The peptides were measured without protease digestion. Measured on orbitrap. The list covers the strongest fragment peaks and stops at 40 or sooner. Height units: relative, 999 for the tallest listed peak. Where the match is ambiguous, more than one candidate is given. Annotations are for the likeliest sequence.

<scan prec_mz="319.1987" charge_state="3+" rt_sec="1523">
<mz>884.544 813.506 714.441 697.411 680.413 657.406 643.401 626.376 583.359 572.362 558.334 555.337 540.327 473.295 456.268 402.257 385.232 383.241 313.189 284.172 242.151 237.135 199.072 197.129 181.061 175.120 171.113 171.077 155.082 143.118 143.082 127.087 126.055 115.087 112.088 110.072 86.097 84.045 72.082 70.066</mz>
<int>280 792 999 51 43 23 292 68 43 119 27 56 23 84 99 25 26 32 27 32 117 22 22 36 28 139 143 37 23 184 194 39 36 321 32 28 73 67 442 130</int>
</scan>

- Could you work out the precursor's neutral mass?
  954.574 Da, obtained as 3 × (m/z − 1.00728).

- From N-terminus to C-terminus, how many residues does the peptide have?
  The peptide is 10 residues long.

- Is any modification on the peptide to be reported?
  No.

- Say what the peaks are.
  714.441 y7
813.506 y8
72.082 Imm-V
115.087 a2
643.401 y6
884.544 y9
143.082 b2
143.118 internal-AV-28
171.113 internal-AV
175.120 y1
572.362 y5
242.151 b3
456.268 y4-17
473.295 y4
626.376 y6-17
555.337 y5-17
697.411 y7-17
112.088 Imm-R-17
313.189 b4
385.232 y3-17
402.257 y3

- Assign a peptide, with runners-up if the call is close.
  AAVAAVAARR, secure

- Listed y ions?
  y1, y3, y4, y5, y6, y7, y8 and y9.

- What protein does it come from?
  Neutral alpha-glucosidase AB (GANAB, Q14697), residues 2 to 11.

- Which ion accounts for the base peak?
  m/z 714.441 = y7; the last 7 residues (AAVAARR), charge 1+.

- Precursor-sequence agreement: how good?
  Expected m/z 319.1980; deviation +2.1 ppm.